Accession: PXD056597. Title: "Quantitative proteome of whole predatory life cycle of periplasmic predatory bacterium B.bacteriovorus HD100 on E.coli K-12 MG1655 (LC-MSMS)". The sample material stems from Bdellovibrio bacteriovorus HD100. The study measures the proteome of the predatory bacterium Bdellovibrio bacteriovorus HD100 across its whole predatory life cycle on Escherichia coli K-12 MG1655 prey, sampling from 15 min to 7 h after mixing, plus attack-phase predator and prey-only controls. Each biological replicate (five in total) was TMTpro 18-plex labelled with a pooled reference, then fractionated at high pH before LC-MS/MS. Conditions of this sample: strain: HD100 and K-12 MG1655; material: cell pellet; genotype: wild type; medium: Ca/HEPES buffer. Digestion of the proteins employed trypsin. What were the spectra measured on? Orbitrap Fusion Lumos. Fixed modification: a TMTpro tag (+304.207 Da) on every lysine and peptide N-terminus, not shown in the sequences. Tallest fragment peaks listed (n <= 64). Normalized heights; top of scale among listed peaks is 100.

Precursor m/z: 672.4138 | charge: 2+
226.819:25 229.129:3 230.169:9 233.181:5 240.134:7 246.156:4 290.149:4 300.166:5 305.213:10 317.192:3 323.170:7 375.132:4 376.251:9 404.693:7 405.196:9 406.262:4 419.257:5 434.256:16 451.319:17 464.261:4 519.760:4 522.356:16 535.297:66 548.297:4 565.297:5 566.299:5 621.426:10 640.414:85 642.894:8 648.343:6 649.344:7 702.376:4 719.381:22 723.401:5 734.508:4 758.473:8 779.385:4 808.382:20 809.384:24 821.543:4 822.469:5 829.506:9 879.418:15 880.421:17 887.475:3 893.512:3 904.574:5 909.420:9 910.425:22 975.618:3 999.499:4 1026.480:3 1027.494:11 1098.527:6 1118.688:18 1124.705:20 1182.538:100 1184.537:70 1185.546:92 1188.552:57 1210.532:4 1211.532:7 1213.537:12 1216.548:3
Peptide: AM[Oxidation]SLVAK
ID confidence: fairly confident, 90%
Molecular formula: C47[13C]14H108N10[15N]4O16S
Theoretical neutral mass: 1342.8140 Da
Precursor mass error: -0.7 ppm
Explained intensity: 20%
Backbone bonds with an ion: 6 of 6
Protein: Uncharacterized protein (Bd1797, Q6MM47)
Order not fixed by the main ion series: none
Annotated peaks: {"y1": 451.319, "y2": 522.356, "y3": 621.426, "y4": 734.508, "y5": 821.543, "b1": 376.251, "b4": 723.401, "b5": 822.469, "b6": 893.512, "y6-CH4SO": 904.574, "b5-CH4SO": 758.473, "b6-CH4SO": 829.506, "parent-CH4SO++": 640.414, "intact tag": 305.213}
Likely also present: EMQDAFAAR [z=2] - y2 246.156, y3 317.192, y4 464.261, y5 535.297, b2 565.297, b4 808.382, b5 879.418, y8 909.420, b6 1026.480